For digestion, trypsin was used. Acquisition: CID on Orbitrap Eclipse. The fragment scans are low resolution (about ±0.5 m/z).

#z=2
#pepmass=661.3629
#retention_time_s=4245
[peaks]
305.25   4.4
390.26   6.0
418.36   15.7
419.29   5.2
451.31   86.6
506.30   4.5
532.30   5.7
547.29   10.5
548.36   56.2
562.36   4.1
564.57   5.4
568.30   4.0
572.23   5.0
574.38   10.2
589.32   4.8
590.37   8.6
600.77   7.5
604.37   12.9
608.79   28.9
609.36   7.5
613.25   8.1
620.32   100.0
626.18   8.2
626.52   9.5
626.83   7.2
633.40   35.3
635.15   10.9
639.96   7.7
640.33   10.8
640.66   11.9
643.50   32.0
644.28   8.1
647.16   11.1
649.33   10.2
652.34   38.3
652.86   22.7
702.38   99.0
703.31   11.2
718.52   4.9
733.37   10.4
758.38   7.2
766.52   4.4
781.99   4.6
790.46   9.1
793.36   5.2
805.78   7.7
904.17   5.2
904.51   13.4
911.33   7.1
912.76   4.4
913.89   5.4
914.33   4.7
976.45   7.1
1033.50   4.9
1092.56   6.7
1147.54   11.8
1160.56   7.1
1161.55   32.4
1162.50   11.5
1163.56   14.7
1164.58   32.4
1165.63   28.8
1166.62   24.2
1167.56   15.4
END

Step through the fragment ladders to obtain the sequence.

Given a precursor m/z of 661.3629 and a charge of 2+, the neutral mass equals 1320.711 Da.

Start at 19.018 (water plus a proton) and follow the y series from the C-terminus:
y(n) 532.30: +513.28 = a gap, left open
y(n) 589.32: +57.02 = G
y(n) 702.38: +113.06 = L/I
y(n) 904.51: +202.13 = a mass that would fit A + M, or D + S, or T + T
From the last y ion to the whole peptide (MH+): 417.21 = L/I with the terminal +304.21

b-ion ladder, read starting at the N-terminus, from a single proton (1.007):
b1 418.36: +417.35 = L/I with the terminal +304.21
b3 620.32: +201.96 = a mass that would fit A + M, or D + S, or T + T
b4 733.37: +113.05 = L/I
b5 790.46: +57.09 = G
b6 976.45: +185.99 = W
b7 1033.50: +57.05 = G
b8 1147.54: +114.04 = N
From the last b ion to the whole peptide (MH+, less water): 156.17 = R

Together the steps give [+304.2071]-L(201.96 Da)LGWGNR, with each open stretch written as its mass. Mass does not tell L from I, so L stands for either.

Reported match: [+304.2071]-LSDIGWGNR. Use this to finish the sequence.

201.96: SD, 202.059 by calculation
The whole peptide comes to 1320.711 Da, against 1320.711 measured.

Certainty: secure
Peak assignments: a1 = 390.26 | b1 = 418.36 | b1 M+1 = 419.29 | y4 = 532.30 | y5-17 = 572.23 | y5 = 589.32 | b3 = 620.32 | prec-18^2+ = 652.34 | y6 = 702.38 | y6 M+1 = 703.31 | b4 = 733.37 | b5 = 790.46 | y8 = 904.51 | b6 = 976.45 | b7 = 1033.50 | b8 = 1147.54